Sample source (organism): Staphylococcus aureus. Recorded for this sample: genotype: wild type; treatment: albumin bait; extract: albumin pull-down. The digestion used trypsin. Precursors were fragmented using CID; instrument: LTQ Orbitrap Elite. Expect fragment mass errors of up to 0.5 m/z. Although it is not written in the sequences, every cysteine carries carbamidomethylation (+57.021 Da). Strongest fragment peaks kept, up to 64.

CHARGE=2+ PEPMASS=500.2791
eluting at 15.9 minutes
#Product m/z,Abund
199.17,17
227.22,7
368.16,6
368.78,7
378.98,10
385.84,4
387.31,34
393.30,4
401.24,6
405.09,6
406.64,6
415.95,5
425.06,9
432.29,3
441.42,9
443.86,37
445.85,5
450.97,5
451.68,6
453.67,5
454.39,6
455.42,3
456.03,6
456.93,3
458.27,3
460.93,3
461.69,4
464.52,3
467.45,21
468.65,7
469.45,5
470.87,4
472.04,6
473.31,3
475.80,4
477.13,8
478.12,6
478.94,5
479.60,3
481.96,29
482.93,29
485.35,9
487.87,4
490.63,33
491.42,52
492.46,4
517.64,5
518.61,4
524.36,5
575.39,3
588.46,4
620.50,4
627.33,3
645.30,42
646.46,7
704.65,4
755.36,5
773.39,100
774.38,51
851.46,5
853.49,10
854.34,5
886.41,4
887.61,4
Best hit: IIKGYYDK
Match confidence: almost certain
Modified residues: none
Calculated monoisotopic mass: 998.5437 Da
Matched intensity: 54%
Observed mass: 998.544 Da
Peaks accounted for: 425.06 y3 | 645.30 y5 | 773.39 y6 | 387.31 y6++ | 886.41 y7 | 443.86 y7++ | 227.22 b2 | 575.39 b5 | 853.49 b7 | 627.33 y5-H2O | 755.36 y6-H2O | 199.17 a2 | 491.42 precursor-H2O++ | 646.46 y5 isotope | 774.38 y6 isotope | 854.34 b7 isotope